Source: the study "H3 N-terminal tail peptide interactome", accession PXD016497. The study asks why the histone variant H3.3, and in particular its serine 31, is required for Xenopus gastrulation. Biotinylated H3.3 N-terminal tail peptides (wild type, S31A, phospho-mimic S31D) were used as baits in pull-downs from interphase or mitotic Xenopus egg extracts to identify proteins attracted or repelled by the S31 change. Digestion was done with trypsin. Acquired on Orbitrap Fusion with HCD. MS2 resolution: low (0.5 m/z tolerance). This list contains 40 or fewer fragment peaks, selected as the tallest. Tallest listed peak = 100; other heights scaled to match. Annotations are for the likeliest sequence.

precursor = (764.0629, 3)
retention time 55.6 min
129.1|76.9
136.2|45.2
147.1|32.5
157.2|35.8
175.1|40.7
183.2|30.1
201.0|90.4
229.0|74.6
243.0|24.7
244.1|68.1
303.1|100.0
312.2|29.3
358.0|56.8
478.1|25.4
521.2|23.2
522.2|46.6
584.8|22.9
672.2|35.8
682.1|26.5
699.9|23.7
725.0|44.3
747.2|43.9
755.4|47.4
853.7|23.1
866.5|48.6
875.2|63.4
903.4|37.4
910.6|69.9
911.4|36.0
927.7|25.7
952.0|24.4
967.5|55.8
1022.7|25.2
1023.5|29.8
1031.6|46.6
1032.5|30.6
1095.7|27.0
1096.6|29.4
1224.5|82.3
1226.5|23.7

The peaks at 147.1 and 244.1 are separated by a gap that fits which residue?
Difference 97.0, in line with proline (P) (residue mass 97.1).

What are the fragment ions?
m/z 147.1: y1 +K
m/z 244.1: y2 +P
m/z 875.2: y14 2+
m/z 910.6: y15 2+ +A
m/z 1031.6: y17 2+ +EI
m/z 229.0: b2 +VE
m/z 358.0: b3 +E
m/z 129.1: y1-H2O
m/z 1022.7: y17-H2O 2+
m/z 201.0: a2
m/z 682.1: y11 2+ or y17-H2O 3+
m/z 967.5: b16 2+ or y16 2+

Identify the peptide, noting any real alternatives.
VEEIAEQEHFLLHQETLPK
Probability: 99%

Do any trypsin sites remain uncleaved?
Zero missed sites.

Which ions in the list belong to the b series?
b2 and b3.

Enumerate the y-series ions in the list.
y1, y2, y14, y15 and y17.